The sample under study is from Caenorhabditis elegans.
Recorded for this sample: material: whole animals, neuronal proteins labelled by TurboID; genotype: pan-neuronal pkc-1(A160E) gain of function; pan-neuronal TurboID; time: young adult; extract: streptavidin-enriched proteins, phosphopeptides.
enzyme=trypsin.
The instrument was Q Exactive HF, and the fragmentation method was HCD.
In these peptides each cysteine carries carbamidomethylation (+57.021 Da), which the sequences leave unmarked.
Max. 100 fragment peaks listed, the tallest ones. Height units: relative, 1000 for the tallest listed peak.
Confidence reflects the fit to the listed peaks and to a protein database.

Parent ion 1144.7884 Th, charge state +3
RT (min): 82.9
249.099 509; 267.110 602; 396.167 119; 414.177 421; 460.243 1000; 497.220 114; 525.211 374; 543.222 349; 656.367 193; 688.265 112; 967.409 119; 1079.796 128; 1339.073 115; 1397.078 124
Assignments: 460.243: y4, 656.367: y6, 967.409: y9, 267.110: b2, 414.177: b3, 543.222: b4, 249.099: b2-H2O, 396.167: b3-H2O, 525.211: b4-H2O, 688.265: b11-H2O 2+
Match: EHFEPEDDQEHVVESQEYS[Phospho]ASGS[Phospho]PVPSEK (outside chance, 15%) / EHFEPEDDQEHVVESQEY[Phospho]SASGS[Phospho]PVPSEK (outside chance, 10%) / EHFEPEDDQEHVVES[Phospho]QEYSASGS[Phospho]PVPSEK (outside chance, 10%) / EHFEPEDDQEHVVESQEYSAS[Phospho]GS[Phospho]PVPSEK (outside chance, 5%)
Too few site-determining ions to place the modification firmly.